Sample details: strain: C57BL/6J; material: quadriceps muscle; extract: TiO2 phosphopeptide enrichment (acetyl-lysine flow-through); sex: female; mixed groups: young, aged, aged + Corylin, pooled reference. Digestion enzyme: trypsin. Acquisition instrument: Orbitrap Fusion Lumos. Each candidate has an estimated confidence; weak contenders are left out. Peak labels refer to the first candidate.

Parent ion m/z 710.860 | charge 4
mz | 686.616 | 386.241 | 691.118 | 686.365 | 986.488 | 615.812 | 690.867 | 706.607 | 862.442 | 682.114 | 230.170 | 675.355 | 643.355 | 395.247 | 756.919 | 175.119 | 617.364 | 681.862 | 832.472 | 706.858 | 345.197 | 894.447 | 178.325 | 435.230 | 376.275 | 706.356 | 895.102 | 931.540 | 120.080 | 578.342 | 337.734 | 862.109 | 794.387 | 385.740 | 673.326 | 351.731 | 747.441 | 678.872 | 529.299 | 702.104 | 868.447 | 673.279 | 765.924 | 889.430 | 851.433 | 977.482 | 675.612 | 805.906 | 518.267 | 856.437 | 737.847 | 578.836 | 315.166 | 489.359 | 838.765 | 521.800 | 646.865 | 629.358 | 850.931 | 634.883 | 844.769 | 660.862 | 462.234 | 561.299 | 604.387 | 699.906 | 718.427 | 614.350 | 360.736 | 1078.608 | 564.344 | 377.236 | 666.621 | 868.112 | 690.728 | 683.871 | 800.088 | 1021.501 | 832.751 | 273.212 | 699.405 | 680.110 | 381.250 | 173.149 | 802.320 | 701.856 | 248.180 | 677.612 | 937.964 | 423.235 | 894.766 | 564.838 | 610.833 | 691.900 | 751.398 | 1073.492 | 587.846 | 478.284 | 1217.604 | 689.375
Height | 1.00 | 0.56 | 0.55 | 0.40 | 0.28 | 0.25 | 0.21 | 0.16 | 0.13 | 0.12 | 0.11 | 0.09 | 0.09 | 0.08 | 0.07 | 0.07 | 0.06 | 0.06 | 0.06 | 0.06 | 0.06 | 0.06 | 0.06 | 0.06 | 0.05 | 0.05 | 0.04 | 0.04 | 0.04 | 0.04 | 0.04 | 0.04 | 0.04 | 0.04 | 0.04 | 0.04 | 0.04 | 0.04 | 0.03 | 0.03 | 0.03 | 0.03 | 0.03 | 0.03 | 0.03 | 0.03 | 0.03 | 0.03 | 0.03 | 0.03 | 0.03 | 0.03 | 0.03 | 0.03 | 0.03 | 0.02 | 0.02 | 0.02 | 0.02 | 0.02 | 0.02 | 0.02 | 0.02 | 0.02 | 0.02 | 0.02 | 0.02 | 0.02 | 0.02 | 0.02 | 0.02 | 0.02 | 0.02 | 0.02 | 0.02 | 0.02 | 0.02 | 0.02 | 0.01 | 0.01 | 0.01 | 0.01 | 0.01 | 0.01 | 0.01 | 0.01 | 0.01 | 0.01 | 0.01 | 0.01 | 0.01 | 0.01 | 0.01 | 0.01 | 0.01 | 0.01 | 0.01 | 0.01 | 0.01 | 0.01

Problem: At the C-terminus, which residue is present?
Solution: Arginine, i.e. R.

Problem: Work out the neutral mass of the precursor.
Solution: Subtract 1.00728 from the m/z and multiply the result by 4: 2839.411 Da.

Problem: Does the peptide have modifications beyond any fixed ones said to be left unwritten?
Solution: Yes, it bears a TMT 6/10/11-plex tag on the N-terminus, a TMT 6/10/11-plex tag on K2, phosphorylation on S3, a TMT 6/10/11-plex tag on K12 and methylthio (MMTS) blocking on C15.

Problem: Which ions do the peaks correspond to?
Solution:
mz,ion
120.080,immonium F
175.119,y1
230.170,whole tag
345.197,b1
351.731,b2++
386.241,b3-H3PO4++
423.235,y3
435.230,b3++
478.284,b5-H3PO4++
518.267,b5-H2O++
521.800,b6-H3PO4++
578.342,b7-H3PO4++
615.812,y8++
634.883,b8-H3PO4++
673.279,y5
673.326,y9++
675.355,b8-NH3++
683.871,b8++
686.365,precursor-H3PO4++++
686.616,precursor-H3PO4++++ isotope
699.405,b9-H3PO4++
699.906,b9-H3PO4++ isotope
706.356,precursor-H2O++++
706.607,precursor-NH3++++
706.858,precursor-NH3++++ isotope
737.847,y10++
756.919,b10-H3PO4++
794.387,y11++
802.320,y6
805.906,b10++
832.751,y17+++
850.931,y12++
851.433,y12++ isotope
894.447,y13++
937.964,y14++
977.482,y15-H2O++
986.488,y15++

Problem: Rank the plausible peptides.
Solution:
1. (+229.16)-DK(+229.16)S(+79.97)PSSLLEDAK(+229.16)ETC(+45.99)FTR, probability 98%

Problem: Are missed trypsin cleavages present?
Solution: 2, C-terminal to K2 and K12.

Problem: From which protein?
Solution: Tyrosine-protein kinase ABL2 (Abl2, Q4JIM5), residues 630 to 647.

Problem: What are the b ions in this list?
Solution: b1, b2, b3, b8 and b10.